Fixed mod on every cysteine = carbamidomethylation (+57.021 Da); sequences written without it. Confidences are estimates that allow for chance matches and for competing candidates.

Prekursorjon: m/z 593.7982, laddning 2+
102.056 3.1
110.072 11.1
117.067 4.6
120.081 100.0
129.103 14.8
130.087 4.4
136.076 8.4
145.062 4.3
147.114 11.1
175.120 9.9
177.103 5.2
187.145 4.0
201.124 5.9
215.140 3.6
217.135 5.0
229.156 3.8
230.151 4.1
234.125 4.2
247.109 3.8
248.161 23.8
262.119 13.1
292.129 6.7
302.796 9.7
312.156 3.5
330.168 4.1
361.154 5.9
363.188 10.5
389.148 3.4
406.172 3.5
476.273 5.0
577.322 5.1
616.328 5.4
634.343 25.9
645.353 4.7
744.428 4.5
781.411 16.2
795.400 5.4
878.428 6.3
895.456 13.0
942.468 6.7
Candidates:
#1 SGFNFGTLDTK	45%
#2 SGFNFGTIDTK	45%
Peak assignments (first sequence):
102.056 3.1 = none
110.072 11.1 = none
117.067 4.6 = a2
120.081 100.0 = F immonium
129.103 14.8 = y1-H2O
130.087 4.4 = y1-NH3
136.076 8.4 = none
145.062 4.3 = b2
147.114 11.1 = y1
175.120 9.9 = none
177.103 5.2 = none
187.145 4.0 = internal TL-CO
201.124 5.9 = none
215.140 3.6 = internal TL
217.135 5.0 = none
229.156 3.8 = none
230.151 4.1 = y2-H2O
234.125 4.2 = internal FN-CO
247.109 3.8 = none
248.161 23.8 = y2
262.119 13.1 = internal FN
292.129 6.7 = b3
302.796 9.7 = none
312.156 3.5 = internal TLD-H2O
330.168 4.1 = internal TLD
361.154 5.9 = none
363.188 10.5 = y3
389.148 3.4 = b4-NH3
406.172 3.5 = b4
476.273 5.0 = y4
577.322 5.1 = y5
616.328 5.4 = y6-H2O
634.343 25.9 = y6
645.353 4.7 = none
744.428 4.5 = none
781.411 16.2 = y7
795.400 5.4 = none
878.428 6.3 = y8-NH3
895.456 13.0 = y8
942.468 6.7 = none

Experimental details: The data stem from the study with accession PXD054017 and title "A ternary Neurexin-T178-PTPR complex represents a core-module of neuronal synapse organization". The study's record names Mus musculus and Rattus norvegicus. Multi-epitope affinity purifications with many antibodies against synaptic proteins, using solubilized mouse brain membranes, were analysed by label-free MS to map trans-synaptic protein networks; IgG and target-knockout APs serve as negative controls. Knockdown of the tetraspanin T178B in cultured neurons tested its role in the Neurexin-T178-PTPR core module. Digestion enzyme: trypsin. Ions fragmented via HCD.